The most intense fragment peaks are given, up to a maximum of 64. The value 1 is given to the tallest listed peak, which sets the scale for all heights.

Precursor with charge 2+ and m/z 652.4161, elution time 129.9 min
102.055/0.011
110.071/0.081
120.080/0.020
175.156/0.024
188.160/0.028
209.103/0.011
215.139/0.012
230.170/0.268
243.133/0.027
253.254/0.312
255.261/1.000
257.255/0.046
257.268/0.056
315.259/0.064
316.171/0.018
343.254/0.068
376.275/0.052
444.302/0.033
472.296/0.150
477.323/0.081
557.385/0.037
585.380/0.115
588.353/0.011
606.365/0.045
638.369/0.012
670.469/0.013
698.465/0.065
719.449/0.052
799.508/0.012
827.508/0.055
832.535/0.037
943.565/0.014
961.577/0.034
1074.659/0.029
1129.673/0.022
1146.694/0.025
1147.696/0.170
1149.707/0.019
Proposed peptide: (+229.16)-LEILETK(+229.16) (prob. 0.25); else (+229.16)-LEIIETK(+229.16) (prob. 0.25); else (+229.16)-IELIETK(+229.16) (prob. 0.25); else (+229.16)-IEIIETK(+229.16) (prob. 0.25)
I/L variants: identical fragment masses.
Observed mass: 1302.818 Da
Fragment ions for the leading candidate:
whole tag: 230.170
b2: 472.296
b3: 585.380
y2: 477.323
b1: 343.254
b4: 698.465
a1: 315.259
b5: 827.508
y4: 719.449
y1: 376.275
y3: 606.365
a3: 557.385
y5: 832.535
y6: 961.577
a2: 444.302
y6-H2O: 943.565
a4: 670.469
a5: 799.508
y3-H2O: 588.353
immonium E: 102.055

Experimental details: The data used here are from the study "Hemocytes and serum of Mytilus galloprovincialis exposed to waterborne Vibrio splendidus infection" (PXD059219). This sample is of Mytilus galloprovincialis origin. Enzyme: trypsin. The experiment used LTQ Orbitrap Elite as its mass spectrometer.